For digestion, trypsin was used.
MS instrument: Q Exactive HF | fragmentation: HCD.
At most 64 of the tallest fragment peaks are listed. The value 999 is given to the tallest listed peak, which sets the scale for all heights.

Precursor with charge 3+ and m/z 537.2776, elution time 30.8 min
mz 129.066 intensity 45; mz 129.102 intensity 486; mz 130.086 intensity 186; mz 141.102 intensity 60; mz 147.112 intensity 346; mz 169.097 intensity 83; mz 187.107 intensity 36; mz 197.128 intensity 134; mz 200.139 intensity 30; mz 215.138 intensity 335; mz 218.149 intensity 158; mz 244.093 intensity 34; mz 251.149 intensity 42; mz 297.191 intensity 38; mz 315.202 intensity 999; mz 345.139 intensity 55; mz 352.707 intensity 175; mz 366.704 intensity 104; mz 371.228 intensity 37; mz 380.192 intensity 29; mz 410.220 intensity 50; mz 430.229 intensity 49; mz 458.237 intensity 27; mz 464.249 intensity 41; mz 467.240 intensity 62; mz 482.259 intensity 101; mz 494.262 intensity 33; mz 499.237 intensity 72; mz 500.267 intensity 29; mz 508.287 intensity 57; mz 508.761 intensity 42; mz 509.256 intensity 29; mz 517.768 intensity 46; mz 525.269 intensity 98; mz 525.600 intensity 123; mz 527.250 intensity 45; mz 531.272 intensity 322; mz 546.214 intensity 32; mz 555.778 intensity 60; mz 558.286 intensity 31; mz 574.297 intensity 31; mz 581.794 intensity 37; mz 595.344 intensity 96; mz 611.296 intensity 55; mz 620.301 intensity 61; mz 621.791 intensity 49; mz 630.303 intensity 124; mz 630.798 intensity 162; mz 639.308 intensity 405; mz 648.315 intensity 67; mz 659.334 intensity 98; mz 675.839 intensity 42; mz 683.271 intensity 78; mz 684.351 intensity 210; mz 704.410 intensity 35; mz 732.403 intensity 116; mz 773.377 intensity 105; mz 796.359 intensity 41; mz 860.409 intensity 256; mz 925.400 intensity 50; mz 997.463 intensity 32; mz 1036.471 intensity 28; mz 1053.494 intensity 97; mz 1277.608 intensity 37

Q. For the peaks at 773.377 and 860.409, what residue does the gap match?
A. The distance between the peaks is 87.032, which fits the residue mass of serine (S), 87.032.

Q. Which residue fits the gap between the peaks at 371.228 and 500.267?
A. The interval measures 129.039 and matches glutamate (E), residue mass 129.043.

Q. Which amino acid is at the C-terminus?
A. Lysine, K.

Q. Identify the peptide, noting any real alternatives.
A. EIKELHSNTQDPAK
Probability correct: 99%

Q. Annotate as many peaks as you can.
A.
ion	m/z
y1	147.112
y2	218.149
y3	315.202
y4	430.229
y5	558.286
y6	659.334
y7	773.377
y8	860.409
y9	997.463
y9++	499.237
y10++	555.778
y11++	620.301
y12++	684.351
y13+++	494.262
b3	371.228
b4	500.267
b11++	648.315
y1-H2O	129.102
y1-NH3	130.086
y2-H2O	200.139
y3-H2O	297.191
y11-H2O++	611.296
y12-NH3++	675.839
b4-H2O	482.259
b5-H2O	595.344
b6-H2O	732.403
b6-H2O++	366.704
b7-H2O++	410.220
b8-H2O++	467.240
b9-H2O++	517.768
b10-H2O++	581.794
b11-H2O	1277.608
b11-H2O++	639.308
a2	215.138
precursor-H2O+++	531.272
internal-PA-CO	141.102
internal-PA	169.097
internal-QD	244.093
internal-LH	251.149
internal-TQD	345.139
internal-ELH	380.192
internal-KELH	508.287